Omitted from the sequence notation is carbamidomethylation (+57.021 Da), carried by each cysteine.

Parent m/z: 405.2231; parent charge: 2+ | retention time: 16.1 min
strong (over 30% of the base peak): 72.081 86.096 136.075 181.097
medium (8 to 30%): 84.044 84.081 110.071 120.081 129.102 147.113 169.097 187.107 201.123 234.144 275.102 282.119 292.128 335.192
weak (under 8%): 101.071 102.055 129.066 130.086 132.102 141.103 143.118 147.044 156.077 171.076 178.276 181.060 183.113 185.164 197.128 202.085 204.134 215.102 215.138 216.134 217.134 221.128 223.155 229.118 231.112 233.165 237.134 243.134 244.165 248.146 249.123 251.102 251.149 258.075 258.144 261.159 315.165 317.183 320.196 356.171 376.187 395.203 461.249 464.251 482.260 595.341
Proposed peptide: VDLFTSK
Estimated confidence: leaning
Measured neutral mass: 808.432 Da
Annotation: 72.081 -> immonium V, 84.081 -> immonium K-NH3, 86.096 -> immonium L/I, 120.081 -> immonium F, 129.102 -> y1-H2O, 130.086 -> y1-NH3, 147.113 -> y1, 187.107 -> a2, 201.123 -> DL-CO internal, 215.102 -> b2, 216.134 -> y2-H2O, 221.128 -> FT-CO internal, 229.118 -> DL internal, 231.112 -> FT-H2O internal, 233.165 -> LF-CO internal, 234.144 -> y2, 249.123 -> FT internal, 261.159 -> LF internal, 317.183 -> y3-H2O, 335.192 -> y3, 376.187 -> DLF internal, 464.251 -> y4-H2O, 482.260 -> y4, 595.341 -> y5

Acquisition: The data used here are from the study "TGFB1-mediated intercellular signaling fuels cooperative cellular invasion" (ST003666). Sample species: Homo sapiens. Sample details: material: conditioned medium; strain: follower subpopulation. Digestion: trypsin. The instrument in this experiment was Thermo Orbitrap Fusion Lumos Tribrid; ions were fragmented by HCD.